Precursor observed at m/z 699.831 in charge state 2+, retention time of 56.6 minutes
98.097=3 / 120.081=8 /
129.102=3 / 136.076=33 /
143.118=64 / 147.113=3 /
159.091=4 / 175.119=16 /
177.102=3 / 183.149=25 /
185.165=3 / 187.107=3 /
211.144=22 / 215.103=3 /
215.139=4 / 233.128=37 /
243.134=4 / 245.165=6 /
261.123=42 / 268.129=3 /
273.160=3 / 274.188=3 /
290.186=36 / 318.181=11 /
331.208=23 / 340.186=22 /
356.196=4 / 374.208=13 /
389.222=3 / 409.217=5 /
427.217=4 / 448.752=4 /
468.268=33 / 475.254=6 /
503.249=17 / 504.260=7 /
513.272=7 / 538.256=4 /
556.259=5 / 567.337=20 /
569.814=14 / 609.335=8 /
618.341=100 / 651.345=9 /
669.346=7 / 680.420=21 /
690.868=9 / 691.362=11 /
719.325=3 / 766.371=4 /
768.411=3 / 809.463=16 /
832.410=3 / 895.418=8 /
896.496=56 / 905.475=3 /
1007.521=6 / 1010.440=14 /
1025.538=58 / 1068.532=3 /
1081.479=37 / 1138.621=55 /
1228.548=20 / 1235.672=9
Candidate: [Carbamidomethyl]-IFADEDLEFSR
How sure: 80%
Other candidates: anything else (20%)
Measured neutral mass: 1397.647 Da
Peak identities: 175.119 = y1 | 409.217 = y3 | 538.256 = y4 | 651.345 = y5 | 766.371 = y6 | 895.418 = y7 | 1010.440 = y8 | 1081.479 = y9 | 1228.548 = y10 | 318.181 = b2 | 389.222 = b3 | 143.118 = a1 | 290.186 = a2 | 120.081 = imm(F)

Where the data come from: Species sampled: Psylliodes chrysocephalus. The proteins underwent trypsin digestion. Mass spectrometer Q Exactive, fragmentation HCD.